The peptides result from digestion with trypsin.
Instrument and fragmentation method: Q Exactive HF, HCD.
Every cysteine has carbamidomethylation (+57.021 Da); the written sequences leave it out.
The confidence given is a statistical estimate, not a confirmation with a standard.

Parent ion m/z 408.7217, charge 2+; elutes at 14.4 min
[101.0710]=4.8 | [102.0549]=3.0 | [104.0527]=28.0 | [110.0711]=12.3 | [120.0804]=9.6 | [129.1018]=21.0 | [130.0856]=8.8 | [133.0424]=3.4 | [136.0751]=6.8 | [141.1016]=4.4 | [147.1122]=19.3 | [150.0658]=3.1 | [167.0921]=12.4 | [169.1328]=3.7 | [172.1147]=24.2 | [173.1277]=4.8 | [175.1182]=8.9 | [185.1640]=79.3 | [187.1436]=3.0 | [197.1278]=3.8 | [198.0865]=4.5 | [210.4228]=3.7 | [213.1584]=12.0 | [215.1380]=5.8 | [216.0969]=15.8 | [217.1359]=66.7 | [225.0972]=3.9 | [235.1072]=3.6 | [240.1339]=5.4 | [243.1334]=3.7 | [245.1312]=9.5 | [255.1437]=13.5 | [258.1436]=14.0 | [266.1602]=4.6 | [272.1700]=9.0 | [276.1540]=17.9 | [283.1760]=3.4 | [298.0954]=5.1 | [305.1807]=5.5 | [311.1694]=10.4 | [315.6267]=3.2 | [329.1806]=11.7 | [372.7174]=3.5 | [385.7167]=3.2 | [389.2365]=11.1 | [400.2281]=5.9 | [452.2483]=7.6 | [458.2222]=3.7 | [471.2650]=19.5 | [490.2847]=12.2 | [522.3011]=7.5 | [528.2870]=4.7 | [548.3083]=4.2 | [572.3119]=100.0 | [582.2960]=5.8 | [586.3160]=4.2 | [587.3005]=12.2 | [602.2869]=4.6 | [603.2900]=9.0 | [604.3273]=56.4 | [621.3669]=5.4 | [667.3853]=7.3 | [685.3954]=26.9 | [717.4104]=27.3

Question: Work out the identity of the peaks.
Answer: y1 at 175.1182; y2 at 272.1700; y3 at 400.2281; y4 at 471.2650; y5 at 572.3119; y6 at 685.3954; b2 at 245.1312; y2-NH3 at 255.1437; y6-H2O at 667.3853; a2 at 217.1359; imm(Q) at 101.0710; imm(M) at 104.0527

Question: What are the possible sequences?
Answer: MLTAQPR (near certain, 99%)

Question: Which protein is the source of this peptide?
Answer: Translation elongation factor 2-like (LOC116294198, A0A6P8HY58, Actinia tenebrosa), residues 716 to 722.

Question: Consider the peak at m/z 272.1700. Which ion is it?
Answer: The identity of the m/z 272.1700 peak is y2: the last 2 residues (PR), charge 1+.

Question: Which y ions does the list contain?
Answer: y1, y2, y3, y4, y5 and y6.